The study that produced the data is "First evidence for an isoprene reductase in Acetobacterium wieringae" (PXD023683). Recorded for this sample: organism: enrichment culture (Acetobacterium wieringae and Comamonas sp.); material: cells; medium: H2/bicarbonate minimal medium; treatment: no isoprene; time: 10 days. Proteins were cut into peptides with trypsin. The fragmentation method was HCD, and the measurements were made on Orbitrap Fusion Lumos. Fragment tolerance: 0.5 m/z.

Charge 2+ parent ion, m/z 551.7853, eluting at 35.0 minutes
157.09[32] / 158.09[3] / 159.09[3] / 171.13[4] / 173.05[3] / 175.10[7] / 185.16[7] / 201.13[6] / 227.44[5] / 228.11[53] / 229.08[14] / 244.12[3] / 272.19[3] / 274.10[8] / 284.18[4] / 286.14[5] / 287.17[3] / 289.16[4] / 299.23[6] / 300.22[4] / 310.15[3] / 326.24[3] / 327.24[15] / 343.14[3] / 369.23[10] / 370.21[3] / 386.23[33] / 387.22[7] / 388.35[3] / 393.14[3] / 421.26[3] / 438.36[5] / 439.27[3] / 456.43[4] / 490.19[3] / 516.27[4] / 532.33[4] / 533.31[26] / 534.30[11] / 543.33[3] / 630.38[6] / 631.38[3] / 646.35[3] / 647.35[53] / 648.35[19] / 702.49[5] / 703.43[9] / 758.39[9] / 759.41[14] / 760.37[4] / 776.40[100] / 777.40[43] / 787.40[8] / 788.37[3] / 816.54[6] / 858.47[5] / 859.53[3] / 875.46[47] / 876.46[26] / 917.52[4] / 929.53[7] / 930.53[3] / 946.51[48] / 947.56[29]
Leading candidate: [+43.0058]-LAVENFPNR
Est. probability: 75%
Also possible: [+43.0058]-IAVENFPNR 5%; none of these 20%
Leucine and isoleucine cannot be told apart here.
Marked peaks under the best match: 157.09 b1, 175.10 y1, 228.11 b2, 272.19 y2-NH3, 289.16 y2, 299.23 a3, 327.24 b3, 369.23 y3-NH3, 370.21 y3-NH3 M+1, 386.23 y3, 387.22 y3 M+1, 516.27 y4-NH3, 533.31 y4, 534.30 y4 M+1, 630.38 y5-NH3, 631.38 y5-NH3 M+1, 647.35 y5, 648.35 y5 M+1, 758.39 y6-H2O, 759.41 y6-NH3, 760.37 y6-NH3 M+1, 776.40 y6, 777.40 y6 M+1, 858.47 y7-NH3, 859.53 y7-NH3 M+1, 875.46 y7, 876.46 y7 M+1, 929.53 y8-NH3, 930.53 y8-NH3 M+1, 946.51 y8, 947.56 y8 M+1